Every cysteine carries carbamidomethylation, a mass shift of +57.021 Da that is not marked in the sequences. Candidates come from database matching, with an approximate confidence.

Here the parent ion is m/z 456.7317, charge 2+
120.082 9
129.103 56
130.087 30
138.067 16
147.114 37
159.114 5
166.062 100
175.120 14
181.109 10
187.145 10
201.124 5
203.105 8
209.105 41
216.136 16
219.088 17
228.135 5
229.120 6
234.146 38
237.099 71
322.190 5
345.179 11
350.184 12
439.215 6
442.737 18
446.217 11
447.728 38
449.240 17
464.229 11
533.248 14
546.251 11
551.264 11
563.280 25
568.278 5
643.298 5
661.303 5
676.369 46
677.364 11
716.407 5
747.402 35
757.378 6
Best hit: (+27.99)-HALNSQSK (confidence 90%)
Modified residues: formylation on the N-terminus; Calculated monoisotopic mass: 911.4461 Da; Matched intensity: 85%; Observed mass: 911.449 Da
What each peak is:
120.082 9 ?
129.103 56 y1-H2O
130.087 30 y1-NH3
138.067 16 a1
147.114 37 y1
159.114 5 ?
166.062 100 b1
175.120 14 ?
181.109 10 ?
187.145 10 ?
201.124 5 ?
203.105 8 ?
209.105 41 a2
216.136 16 y2-H2O
219.088 17 b2-H2O
228.135 5 internal LN
229.120 6 ?
234.146 38 y2
237.099 71 b2
322.190 5 a3
345.179 11 y3-NH3
350.184 12 b3
439.215 6 ?
442.737 18 ?
446.217 11 b4-H2O
447.728 38 p-H2O++
449.240 17 y4
464.229 11 b4
533.248 14 b5-H2O
546.251 11 y5-NH3
551.264 11 b5
563.280 25 y5
568.278 5 ?
643.298 5 ?
661.303 5 b6-H2O
676.369 46 y6
677.364 11 ?
716.407 5 ?
747.402 35 y7
757.378 6 ?

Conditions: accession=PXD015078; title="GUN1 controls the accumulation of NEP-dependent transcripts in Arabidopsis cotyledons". Sample origin: Arabidopsis thaliana. The sample: strain: Col-0; genotype: wild type; material: seedlings (cotyledons); treatment: lincomycin; time: 6 days after sowing; extract: soluble protein fraction. Peptides were generated by digestion with trypsin. The experiment used Q Exactive as its mass spectrometer.